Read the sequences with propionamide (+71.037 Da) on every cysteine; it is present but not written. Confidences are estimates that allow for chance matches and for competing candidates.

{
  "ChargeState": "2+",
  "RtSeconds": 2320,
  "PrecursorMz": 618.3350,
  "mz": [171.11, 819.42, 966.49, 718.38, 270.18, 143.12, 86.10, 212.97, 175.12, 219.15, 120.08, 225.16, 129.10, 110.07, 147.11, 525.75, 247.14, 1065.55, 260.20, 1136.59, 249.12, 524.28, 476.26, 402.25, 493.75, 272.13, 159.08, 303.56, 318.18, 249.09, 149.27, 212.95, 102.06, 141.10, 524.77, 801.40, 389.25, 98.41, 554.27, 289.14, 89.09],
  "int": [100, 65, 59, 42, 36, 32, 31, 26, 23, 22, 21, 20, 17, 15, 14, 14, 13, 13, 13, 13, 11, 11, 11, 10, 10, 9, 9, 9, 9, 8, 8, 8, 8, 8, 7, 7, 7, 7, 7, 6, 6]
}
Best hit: VAVFTGNASEIK
Est. probability: 0.99
Mods: none; Elemental formula: C55H90N14O18; Calculated mass: 1234.6558 Da; Error: -0.2 ppm; Share of listed intensity explained: 73%; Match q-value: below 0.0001; Protein match: Large ribosomal subunit protein uL1m (MRPL1, A6QPQ5); Measured neutral mass: 1234.655 Da
What each peak is: [(171.11, "b2"), (819.42, "y8"), (966.49, "y9"), (718.38, "y7"), (270.18, "b3"), (143.12, "a2"), (86.10, "L/I immonium"), (219.15, "internal VF-CO"), (120.08, "F immonium"), (129.10, "y1-H2O"), (147.11, "y1"), (247.14, "internal VF"), (1065.55, "y10"), (260.20, "y2"), (1136.59, "y11"), (249.12, "internal FT"), (524.28, "y10-H2O^2+"), (476.26, "y4"), (159.08, "internal TG"), (102.06, "E immonium"), (524.77, "y10-NH3^2+"), (801.40, "y8-H2O")]

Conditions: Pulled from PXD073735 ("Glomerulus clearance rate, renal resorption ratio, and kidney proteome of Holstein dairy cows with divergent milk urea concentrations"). Species: Bos taurus. Recorded for this sample: strain: German Holstein; material: kidney cortex and medulla; medium: total mixed ration, 15% crude protein. Proteins were cut into peptides with trypsin. MS instrument: Q Exactive HF.